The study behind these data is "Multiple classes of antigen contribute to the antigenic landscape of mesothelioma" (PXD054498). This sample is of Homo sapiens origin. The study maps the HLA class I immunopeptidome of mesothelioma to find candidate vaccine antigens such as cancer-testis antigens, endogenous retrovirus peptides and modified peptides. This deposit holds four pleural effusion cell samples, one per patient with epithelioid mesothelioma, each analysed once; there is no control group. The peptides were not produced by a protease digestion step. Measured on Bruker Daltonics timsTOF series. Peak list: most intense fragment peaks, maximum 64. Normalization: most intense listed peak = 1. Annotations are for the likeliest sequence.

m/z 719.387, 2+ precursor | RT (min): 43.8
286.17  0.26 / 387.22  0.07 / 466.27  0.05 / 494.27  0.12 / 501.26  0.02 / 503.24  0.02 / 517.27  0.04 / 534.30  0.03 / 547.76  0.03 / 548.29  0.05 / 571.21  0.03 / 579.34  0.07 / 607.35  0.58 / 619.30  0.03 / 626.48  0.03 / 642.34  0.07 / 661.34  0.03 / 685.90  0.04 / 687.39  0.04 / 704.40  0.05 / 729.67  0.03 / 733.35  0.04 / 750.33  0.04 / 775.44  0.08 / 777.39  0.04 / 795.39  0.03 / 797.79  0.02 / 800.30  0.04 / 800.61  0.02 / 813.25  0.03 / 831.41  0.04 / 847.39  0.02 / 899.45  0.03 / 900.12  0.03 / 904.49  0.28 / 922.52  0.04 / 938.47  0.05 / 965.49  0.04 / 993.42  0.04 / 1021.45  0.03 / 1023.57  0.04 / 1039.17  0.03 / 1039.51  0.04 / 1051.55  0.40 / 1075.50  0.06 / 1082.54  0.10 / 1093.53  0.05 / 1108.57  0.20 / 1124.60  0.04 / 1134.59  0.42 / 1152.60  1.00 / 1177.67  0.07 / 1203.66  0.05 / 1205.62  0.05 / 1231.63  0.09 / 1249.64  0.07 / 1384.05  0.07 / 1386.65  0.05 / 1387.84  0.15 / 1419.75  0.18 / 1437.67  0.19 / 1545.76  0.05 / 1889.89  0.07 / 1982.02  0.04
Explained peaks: 387.22 (y4), 534.30 (y5 +F), 831.41 (y8 +PAE), 286.17 (b3 +TLA), 494.27 (b5 +AH), 607.35 (b6 +L), 704.40 (b7 +P), 775.44 (b8 +A), 904.49 (b9 +E), 1051.55 (b10 +F), 1152.60 (b11 +T), 1249.64 (b12 +P), 1205.62 (y12-H2O), 517.27 (b10-H2O 2+), 1134.59 (b11-H2O), 1231.63 (b12-H2O), 466.27 (a5), 1124.60 (a11)
Plausible peptides:
1. TLAAHLPAEFTPAV (0.99)
Calculated mass: 1436.7664 Da
Share of listed intensity explained: 60%
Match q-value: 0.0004
Protein: Hemoglobin subunit alpha (HBA1, P69905)
Protein positions: 109-122
Species: Homo sapiens
Order not fixed by the main ion series: T1-A3, A4-H5, A13-V14